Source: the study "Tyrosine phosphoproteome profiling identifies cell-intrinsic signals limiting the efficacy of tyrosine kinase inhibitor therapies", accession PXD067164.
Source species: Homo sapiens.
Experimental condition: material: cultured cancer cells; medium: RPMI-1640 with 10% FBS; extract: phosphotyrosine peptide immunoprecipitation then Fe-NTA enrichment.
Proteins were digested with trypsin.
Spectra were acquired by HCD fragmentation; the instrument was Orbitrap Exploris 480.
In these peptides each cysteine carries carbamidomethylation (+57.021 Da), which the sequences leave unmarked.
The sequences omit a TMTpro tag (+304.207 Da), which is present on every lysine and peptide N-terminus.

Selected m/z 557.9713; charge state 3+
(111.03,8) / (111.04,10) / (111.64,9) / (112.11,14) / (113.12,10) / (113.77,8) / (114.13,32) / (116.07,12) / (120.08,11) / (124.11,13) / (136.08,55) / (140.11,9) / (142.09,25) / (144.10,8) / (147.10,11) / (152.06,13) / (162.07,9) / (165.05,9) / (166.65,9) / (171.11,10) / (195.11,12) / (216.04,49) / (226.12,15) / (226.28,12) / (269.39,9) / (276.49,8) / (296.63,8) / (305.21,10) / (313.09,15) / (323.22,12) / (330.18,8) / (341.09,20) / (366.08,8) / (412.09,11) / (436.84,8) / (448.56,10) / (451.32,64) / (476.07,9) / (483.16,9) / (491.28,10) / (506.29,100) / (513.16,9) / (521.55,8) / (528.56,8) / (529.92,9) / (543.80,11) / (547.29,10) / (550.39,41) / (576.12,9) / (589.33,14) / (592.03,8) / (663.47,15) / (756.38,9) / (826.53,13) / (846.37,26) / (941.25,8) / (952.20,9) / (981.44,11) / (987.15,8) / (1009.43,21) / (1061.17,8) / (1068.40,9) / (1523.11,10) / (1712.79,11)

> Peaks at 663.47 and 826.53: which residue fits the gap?
Spacing 163.06 -> tyrosine (Y), residue mass 163.06.

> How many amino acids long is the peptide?
Number of residues: 8.

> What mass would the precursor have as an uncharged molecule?
The calculation (m/z − 1.00728) × 3 returns 1670.892 Da.

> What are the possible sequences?
SNPY[+79.9663]YIVK
Estimated probability: 99%

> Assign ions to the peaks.
136.08 imm Y | 216.04 imm Y(ph) | 305.21 cleaved tag | 451.32 y1 | 506.29 b2 | 550.39 y2 | 663.47 y3 | 826.53 y4 | 846.37 b4 | 981.44 a5 | 1009.43 b5

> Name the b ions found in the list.
b2, b4 and b5.

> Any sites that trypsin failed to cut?
No site was missed.

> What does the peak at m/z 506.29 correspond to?
It is b2 at m/z 506.29: the first 2 residues (SN), charge 1+.

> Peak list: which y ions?
y1, y2, y3 and y4.